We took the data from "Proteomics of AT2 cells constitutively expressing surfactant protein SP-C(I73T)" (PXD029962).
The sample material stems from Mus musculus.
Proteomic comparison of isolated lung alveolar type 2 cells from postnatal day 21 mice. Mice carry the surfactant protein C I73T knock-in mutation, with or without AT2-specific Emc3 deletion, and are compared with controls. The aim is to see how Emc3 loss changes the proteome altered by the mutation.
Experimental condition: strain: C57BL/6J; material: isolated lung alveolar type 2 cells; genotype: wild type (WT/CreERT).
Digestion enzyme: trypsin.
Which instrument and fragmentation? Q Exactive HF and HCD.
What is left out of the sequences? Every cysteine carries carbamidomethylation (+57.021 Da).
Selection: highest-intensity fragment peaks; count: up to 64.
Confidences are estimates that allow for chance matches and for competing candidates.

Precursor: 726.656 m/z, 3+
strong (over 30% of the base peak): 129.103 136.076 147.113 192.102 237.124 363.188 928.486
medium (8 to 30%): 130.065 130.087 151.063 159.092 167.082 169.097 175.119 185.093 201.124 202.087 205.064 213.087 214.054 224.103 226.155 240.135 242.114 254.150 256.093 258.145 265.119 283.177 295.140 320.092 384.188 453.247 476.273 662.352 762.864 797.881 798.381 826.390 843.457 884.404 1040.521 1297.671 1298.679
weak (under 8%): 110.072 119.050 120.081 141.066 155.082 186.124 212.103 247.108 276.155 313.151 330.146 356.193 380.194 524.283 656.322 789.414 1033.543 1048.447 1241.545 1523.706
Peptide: YTM[+15.9949]GDAPDYDRSQWLSEK
Est. probability: 0.99
Competing matches: none
Modifications: oxidation on M3
Calculated monoisotopic mass: 2176.9371 Da
Matched intensity: 48%
Cleavages seen: 10 of 17
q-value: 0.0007
Measured neutral mass: 2176.946 Da
Peak identities: 147.11 (y1), 276.16 (y2), 363.19 (y3), 476.27 (y4), 662.35 (y5), 1033.54 (y8), 656.32 (y10^2), 1523.71 (y12), 797.88 (y13^2), 265.12 (b2), 129.10 (y1-H2O), 130.09 (y1-NH3), 258.15 (y2-H2O), 247.11 (b2-H2O), 237.12 (a2), 320.09 (internal M[+15.9949]GD), 136.08 (imm Y), 159.09 (imm W), 798.38 (y13^2+i)